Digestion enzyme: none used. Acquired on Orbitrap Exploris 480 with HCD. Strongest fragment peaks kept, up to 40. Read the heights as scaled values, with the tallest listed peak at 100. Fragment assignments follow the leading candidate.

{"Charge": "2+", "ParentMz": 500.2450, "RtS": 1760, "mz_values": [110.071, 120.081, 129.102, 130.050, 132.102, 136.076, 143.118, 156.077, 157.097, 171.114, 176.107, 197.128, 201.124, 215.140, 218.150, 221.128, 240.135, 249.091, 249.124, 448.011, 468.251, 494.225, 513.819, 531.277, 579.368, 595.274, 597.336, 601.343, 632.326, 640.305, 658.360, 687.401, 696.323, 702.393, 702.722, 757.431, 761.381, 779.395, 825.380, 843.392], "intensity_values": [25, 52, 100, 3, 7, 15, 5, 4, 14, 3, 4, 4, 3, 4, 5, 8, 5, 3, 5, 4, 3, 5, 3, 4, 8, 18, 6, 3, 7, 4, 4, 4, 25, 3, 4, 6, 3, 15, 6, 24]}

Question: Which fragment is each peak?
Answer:
- 218.150: y2 +KA
- 494.225: y4 +M[Oxidation]E
- 595.274: y5 +T
- 696.323: y6 +T
- 843.392: y7 +F
- 157.097: b2 +GV
- 201.124: y2-NH3
- 531.277: y5-CH4SO
- 632.326: y6-CH4SO
- 779.395: y7-CH4SO
- 825.380: y7-H2O
- 129.102: a2
- 221.128: int FT-CO
- 249.091: int TM[Oxidation]
- 249.124: int FT
- 120.081: imm. F

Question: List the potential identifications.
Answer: GVFTTM[Oxidation]EKA, probability 0.99

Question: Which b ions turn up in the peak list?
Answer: b2.